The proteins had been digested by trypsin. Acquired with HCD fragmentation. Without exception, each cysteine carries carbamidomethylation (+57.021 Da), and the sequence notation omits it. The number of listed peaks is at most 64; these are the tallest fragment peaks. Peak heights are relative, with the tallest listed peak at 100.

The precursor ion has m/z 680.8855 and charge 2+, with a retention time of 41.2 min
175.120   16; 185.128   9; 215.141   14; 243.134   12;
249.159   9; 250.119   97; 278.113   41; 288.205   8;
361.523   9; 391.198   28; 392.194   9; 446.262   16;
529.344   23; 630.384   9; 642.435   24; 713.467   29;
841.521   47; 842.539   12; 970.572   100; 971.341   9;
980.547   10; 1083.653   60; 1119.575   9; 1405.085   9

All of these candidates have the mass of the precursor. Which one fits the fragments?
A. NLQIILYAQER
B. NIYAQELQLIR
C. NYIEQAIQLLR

C (NYIEQAIQLLR).

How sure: firm
Fragment annotation:
| m/z | ion |
|---|---|
| 175.120 | y1+ |
| 288.205 | y2+ |
| 529.344 | y4+ |
| 642.435 | y5+ |
| 713.467 | y6+ |
| 841.521 | y7+ |
| 970.572 | y8+ |
| 1083.653 | y9+ |
| 278.113 | b2+ |
| 391.198 | b3+ |
| 250.119 | a2+ |
| 185.128 | internal-AI |
| 215.141 | internal-IE-CO |
| 243.134 | internal-IE |